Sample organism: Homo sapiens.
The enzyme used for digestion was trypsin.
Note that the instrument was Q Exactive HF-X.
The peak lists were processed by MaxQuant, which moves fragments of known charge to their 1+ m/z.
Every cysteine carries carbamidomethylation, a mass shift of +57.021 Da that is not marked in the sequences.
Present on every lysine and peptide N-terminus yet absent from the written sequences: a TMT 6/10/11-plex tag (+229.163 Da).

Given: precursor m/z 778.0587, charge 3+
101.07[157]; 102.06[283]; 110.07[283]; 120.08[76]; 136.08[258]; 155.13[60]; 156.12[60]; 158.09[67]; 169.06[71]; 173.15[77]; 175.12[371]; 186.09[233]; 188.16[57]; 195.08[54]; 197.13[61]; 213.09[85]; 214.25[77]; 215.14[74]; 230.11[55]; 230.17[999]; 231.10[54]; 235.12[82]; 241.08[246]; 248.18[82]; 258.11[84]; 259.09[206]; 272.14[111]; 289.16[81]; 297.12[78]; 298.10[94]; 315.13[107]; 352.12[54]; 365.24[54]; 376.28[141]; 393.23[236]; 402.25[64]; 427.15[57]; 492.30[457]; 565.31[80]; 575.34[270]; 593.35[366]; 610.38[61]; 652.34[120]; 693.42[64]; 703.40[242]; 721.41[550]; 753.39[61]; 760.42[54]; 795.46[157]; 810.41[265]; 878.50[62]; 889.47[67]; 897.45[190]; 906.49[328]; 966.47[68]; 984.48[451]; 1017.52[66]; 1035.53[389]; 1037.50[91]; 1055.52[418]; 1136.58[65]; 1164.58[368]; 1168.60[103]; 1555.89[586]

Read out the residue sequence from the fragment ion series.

Precursor m/z = 778.0587, charge = 3+, neutral mass = 2331.154 Da.

y series | from C-terminus | start H2O + H+ (19.018):
y1 175.12: +156.10 = R
y2 289.16: +114.04 = N
y3 402.25: +113.09 = L/I
y4 565.31: +163.06 = Y
y5 652.34: +87.03 = S
y6 753.39: +101.05 = T
y7 810.41: +57.02 = G
y8 897.45: +87.04 = S
y9 984.48: +87.03 = S
y10 1055.52: +71.04 = A
y11 1168.60: +113.08 = L/I
From: last y ion; to: whole peptide (MH+); difference: 1163.56 = residues left unassigned

Here is the b series, read from the N-terminus and starting from a proton (1.007):
b1 393.23: +392.22 = Y with the terminal +229.16
b2 492.30: +99.07 = V
b3 593.35: +101.05 = T
b4 721.41: +128.06 = Q
b6 906.49: +185.08 = a gap that may be A + N, or G + Q (this step gives no order)
b7 1035.53: +129.04 = E
b8 1164.58: +129.05 = E

That gives YVTQ(185.08 Da)EELASSGTSYLNR; these steps do not settle the rest. Each L may be isoleucine.

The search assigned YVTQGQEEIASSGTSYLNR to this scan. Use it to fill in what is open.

- GQ: calculated 185.080, observed 185.08
The peptide's calculated mass is 2331.155 Da.

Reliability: confident
Assignments: 175.12 y1 | 289.16 y2 | 402.25 y3 | 565.31 y4 | 652.34 y5 | 753.39 y6 | 810.41 y7 | 897.45 y8 | 984.48 y9 | 1055.52 y10 | 1168.60 y11 | 393.23 b1 | 492.30 b2 | 593.35 b3 | 721.41 b4 | 906.49 b6 | 1035.53 b7 | 1164.58 b8 | 158.09 y1-NH3 | 272.14 y2-NH3 | 966.47 y9-H2O | 1037.50 y10-H2O | 575.34 b3-H2O | 703.40 b4-H2O | 760.42 b5-H2O | 889.47 b6-NH3 | 1017.52 b7-H2O | 365.24 a1 | 693.42 a4 | 878.50 a6 | 1136.58 a8 | 186.09 int(QG) | 230.11 int(TQ) | 231.10 int(EE-CO) | 241.08 int(EE-H2O) | 258.11 int(QE) | 259.09 int(EE) | 297.12 int(GQE-H2O) | 315.13 int(GQE) | 101.07 imm. Q | 102.06 imm. E | 136.08 imm. Y | 230.17 intact tag